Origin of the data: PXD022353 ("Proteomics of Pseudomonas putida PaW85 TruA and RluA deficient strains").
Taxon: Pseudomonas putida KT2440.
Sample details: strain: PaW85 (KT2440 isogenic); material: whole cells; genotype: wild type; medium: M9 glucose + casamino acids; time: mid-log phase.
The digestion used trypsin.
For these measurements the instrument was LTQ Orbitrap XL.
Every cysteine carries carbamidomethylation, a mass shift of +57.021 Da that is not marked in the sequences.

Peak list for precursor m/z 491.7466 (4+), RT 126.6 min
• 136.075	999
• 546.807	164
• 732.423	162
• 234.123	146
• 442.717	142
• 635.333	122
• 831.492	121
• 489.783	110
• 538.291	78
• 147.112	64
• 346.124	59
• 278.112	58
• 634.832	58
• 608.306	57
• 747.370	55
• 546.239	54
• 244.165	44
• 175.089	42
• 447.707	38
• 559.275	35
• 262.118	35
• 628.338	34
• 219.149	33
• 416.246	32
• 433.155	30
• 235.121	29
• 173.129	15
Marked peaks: y1 +K 147.112; y6 732.423; y7 +V 831.492; y7++ 416.246; y8++ +F 489.783; y9++ +N 546.807; y10++ +Y 628.338; b5 546.239; y9-NH3++ 538.291; a2 173.129; internal NF-CO 234.123; internal NF 262.118; internal YN 278.112; internal TED 346.124; internal STED 433.155; immonium Y 136.075
ID: LSTEDYYNFVDDKKVK [0.90]
Monoisotopic mass: 1962.9575 Da
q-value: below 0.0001
Protein: Nucleoprotein/polynucleotide-associated enzyme (PP_1658, Q88MB6)
Organism: Pseudomonas putida
Precursor neutral mass: 1962.957 Da
Order taken from the database: L1-D5, D11-V15